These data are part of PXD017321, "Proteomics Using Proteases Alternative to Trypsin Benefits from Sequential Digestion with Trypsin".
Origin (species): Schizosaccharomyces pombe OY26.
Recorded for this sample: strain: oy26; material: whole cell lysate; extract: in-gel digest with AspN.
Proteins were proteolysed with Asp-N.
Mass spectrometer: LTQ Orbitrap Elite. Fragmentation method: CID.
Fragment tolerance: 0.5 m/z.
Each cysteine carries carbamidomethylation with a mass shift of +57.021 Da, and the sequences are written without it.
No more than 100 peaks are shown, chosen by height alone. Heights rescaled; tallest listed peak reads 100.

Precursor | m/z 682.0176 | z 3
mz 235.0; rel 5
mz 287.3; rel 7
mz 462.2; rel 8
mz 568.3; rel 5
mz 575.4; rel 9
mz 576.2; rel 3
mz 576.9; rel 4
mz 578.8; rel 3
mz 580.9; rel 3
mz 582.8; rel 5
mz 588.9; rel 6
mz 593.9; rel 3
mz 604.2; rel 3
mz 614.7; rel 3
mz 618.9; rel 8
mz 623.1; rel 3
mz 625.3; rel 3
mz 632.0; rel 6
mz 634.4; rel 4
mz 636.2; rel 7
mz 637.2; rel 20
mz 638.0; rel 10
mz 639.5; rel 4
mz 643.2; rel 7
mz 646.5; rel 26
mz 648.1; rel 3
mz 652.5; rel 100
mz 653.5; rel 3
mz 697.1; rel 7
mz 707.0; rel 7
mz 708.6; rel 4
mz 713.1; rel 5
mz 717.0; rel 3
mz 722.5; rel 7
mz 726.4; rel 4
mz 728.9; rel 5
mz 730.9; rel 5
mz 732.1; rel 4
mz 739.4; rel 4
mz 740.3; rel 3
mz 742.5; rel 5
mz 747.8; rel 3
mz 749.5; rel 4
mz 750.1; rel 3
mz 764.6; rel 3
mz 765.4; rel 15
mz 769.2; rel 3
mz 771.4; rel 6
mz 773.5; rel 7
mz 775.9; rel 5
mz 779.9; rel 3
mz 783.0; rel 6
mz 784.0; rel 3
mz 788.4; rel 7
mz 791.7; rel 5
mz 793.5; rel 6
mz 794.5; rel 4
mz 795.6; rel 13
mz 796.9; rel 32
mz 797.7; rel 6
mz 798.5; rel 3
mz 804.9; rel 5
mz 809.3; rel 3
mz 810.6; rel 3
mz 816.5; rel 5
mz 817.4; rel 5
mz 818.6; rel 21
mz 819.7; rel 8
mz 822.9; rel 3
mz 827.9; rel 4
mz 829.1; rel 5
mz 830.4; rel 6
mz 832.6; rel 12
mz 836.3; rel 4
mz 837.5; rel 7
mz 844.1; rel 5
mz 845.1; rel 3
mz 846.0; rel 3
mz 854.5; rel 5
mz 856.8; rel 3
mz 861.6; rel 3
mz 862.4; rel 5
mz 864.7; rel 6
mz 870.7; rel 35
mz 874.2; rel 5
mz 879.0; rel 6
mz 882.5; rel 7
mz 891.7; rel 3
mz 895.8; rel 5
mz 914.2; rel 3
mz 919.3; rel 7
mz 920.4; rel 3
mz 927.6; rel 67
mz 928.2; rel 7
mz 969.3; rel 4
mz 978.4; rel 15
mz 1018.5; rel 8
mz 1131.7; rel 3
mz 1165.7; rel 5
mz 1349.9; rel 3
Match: DFQALFKKGELDSLFNTA
Confidence: firm
Other possibilities: -
Monoisotopic mass: 2043.0313 Da | Mass error: -0.2 ppm | Share of listed intensity explained: 43% | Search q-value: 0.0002
Ions assigned: 462.2 (b4), 575.4 (b5), 576.2 (b5 iso1), 646.5 (b17-18(3+)), 652.5 (y6), 653.5 (y6 iso1), 722.5 (b6), 796.9 (b14(2+)), 818.6 (y15-18(2+)), 832.6 (b7-18), 870.7 (b15(2+)), 927.6 (b16(2+)), 978.4 (b17(2+) or b8)